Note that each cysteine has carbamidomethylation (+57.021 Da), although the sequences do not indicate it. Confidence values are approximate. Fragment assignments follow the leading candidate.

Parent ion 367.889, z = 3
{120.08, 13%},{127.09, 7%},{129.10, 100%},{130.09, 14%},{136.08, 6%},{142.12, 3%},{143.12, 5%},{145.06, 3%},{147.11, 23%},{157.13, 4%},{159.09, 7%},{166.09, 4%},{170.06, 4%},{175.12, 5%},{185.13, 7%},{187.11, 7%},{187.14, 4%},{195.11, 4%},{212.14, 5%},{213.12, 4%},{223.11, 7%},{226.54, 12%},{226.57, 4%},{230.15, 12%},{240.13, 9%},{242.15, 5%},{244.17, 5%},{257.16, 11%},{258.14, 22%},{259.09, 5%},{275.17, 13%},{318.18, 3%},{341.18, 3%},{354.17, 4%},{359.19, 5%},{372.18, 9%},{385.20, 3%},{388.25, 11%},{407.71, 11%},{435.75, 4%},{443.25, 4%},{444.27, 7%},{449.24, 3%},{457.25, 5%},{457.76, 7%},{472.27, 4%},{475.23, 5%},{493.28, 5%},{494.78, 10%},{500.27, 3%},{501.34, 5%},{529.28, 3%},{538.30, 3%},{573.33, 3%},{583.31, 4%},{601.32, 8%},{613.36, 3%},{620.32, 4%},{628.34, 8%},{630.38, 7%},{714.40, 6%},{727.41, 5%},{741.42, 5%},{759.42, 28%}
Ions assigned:
- y1-H2O, 129.10
- y1-NH3, 130.09
- y1, 147.11
- a2, 187.14
- y2-H2O, 257.16
- y2-NH3, 258.14
- y2, 275.17
- internal TKE-H2O, 341.18
- internal EEL-H2O, 354.17
- internal TKE, 359.19
- internal EEL, 372.18
- y3, 388.25
- y7-NH3++, 435.75
- y7++, 444.27
- b4, 472.27
- y8++, 494.78
- internal KEEL, 500.27
- y4, 501.34
- a5, 573.33
- b5-H2O, 583.31
- b5, 601.32
- y5-NH3, 613.36
- y5, 630.38
- b6, 714.40
- y6-H2O, 741.42
- y6, 759.42
Proposed sequence: LTKEELIQK 99%
PTMs: none
Matched intensity: 59%
From protein: Diguanylate cyclase (GGDEF) domain-containing protein (Ferpe_0074, H9U9P3)
Protein positions: 12-20
Protein's organism: Fervidobacterium pennivorans
Neutral mass: 1100.645 Da
Order taken from the database: none

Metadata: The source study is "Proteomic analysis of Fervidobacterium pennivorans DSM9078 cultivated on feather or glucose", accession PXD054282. The sample derives from Fervidobacterium pennivorans DSM 9078. Sample conditions: strain: DSM 9078; genome: CP003260. Enzymatic digestion was performed using trypsin. Which instrument? Orbitrap Exploris 480.